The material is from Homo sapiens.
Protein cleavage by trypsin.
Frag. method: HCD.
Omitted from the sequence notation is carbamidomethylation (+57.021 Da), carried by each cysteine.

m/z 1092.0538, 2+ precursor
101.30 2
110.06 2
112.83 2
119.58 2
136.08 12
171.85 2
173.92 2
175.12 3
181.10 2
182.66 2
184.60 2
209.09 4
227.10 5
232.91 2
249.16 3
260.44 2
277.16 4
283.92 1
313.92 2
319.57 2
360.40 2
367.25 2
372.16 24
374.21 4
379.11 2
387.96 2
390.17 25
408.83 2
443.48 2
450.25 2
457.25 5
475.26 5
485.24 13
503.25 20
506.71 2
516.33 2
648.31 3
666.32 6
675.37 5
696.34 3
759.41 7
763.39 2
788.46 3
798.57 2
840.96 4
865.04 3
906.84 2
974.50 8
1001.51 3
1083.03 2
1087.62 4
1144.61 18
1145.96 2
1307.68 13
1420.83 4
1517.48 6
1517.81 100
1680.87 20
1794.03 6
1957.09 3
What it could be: {"(ac)-SPYLYPLYGLGELPQGFAR": "90%"}
Modified residues: acetylation on the N-terminus
Formula: C105H151N23O28
Precursor mass error: -7.7 ppm
Observed mass: 2182.093 Da
Marked peaks: Imm-Y at 136.08, y1 at 175.12, b2-H2O at 209.09, b2 at 227.10, int. YL-CO at 249.16, int. YL at 277.16, b3-H2O at 372.16, int. PYL at 374.21, b3 at 390.17, y4 at 450.25, a4 at 475.26, b4-H2O at 485.24, b4 at 503.25, b5-H2O at 648.31, b5 at 666.32, y6 at 675.37, y14(2+) at 759.41, y15(2+) at 840.96, y9 at 974.50, y11 at 1144.61, y12 at 1307.68, y14 at 1517.81, y15 at 1680.87